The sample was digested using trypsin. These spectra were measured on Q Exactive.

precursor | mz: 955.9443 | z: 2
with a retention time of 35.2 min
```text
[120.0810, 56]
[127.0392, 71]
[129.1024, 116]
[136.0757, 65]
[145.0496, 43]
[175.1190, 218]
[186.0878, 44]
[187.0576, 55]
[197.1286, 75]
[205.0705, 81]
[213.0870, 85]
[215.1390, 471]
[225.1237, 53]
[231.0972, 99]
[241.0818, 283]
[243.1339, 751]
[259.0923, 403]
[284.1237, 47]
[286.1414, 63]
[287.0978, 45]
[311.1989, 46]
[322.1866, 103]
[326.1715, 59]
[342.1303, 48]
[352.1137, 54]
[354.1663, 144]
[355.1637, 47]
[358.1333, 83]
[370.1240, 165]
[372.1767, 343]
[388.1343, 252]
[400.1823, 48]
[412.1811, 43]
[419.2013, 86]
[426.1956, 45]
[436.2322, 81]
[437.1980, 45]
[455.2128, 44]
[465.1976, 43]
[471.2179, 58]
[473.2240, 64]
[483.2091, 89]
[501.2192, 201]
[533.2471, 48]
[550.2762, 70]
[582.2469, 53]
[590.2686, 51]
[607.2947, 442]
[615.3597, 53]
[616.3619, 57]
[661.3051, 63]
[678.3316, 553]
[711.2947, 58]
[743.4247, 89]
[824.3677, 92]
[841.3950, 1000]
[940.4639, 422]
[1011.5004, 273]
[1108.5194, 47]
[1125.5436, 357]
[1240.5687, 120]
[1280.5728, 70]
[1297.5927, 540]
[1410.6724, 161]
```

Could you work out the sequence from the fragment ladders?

For the precursor at m/z 955.9443 in charge state 2+, the neutral mass is 1909.874 Da.

Series: y; read from: C-terminus; start: water plus a proton (19.018):
y1 175.1190: +156.1012 = R
y2 322.1866: +147.0676 = F
y3 436.2322: +114.0456 = N
y4 550.2762: +114.0440 = N
y5 607.2947: +57.0185 = G
y6 678.3316: +71.0369 = A
y7 841.3950: +163.0634 = Y
y8 940.4639: +99.0689 = V
y9 1011.5004: +71.0365 = A
y10 1125.5436: +114.0432 = N
y11 1240.5687: +115.0251 = D
y12 1297.5927: +57.0240 = G
y13 1410.6724: +113.0797 = L/I
Last y ion to MH+: 500.21 = residues not identified by this step

b-ion ladder, read starting at the N-terminus, from a single proton (1.007):
b2 243.1339: +242.1266 = possibly E + L/I, or K + N (order not shown)
b3 372.1767: +129.0428 = E
b4 501.2192: +129.0425 = E

So far the sequence reads {242.1266}EELGDNAVYAGNNFR, with masses in place of the unread parts. Mass does not tell L from I, so L stands for either.

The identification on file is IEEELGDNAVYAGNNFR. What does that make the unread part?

IE weighs 242.127, for the gap of 242.1266.
Its calculated mass is 1909.881 Da, and the precursor gives 1909.874.

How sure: 0.99
What each peak is: 841.3950 [y7]; 243.1339 [b2]; 678.3316 [y6]; 1297.5927 [y12]; 215.1390 [a2]; 607.2947 [y5]; 940.4639 [y8]; 259.0923 [internal EE]; 1125.5436 [y10]; 372.1767 [b3]; 241.0818 [internal EE-H2O]; 1011.5004 [y9]; 388.1343 [internal EEE]; 175.1190 [y1]; 501.2192 [b4]; 370.1240 [internal EEE-H2O]; 1410.6724 [y13]; 354.1663 [b3-H2O]; 1240.5687 [y11]; 322.1866 [y2]; 231.0972 [internal EE-CO]; 824.3677 [y7-NH3]; 483.2091 [b4-H2O]; 419.2013 [y3-NH3]; 358.1333 [internal GDNA]; 436.2322 [y3]; 550.2762 [y4]; 1280.5728 [y12-NH3]; 136.0757 [Imm-Y]; 473.2240 [a4]; 286.1414 [internal LGD]; 661.3051 [y6-NH3]; 120.0810 [Imm-F]; 225.1237 [b2-H2O]; 590.2686 [y5-NH3]; 533.2471 [y4-NH3]; 400.1823 [internal LGDN]; 1108.5194 [y10-NH3]; 287.0978 [internal GDN]; 186.0878 [internal NA]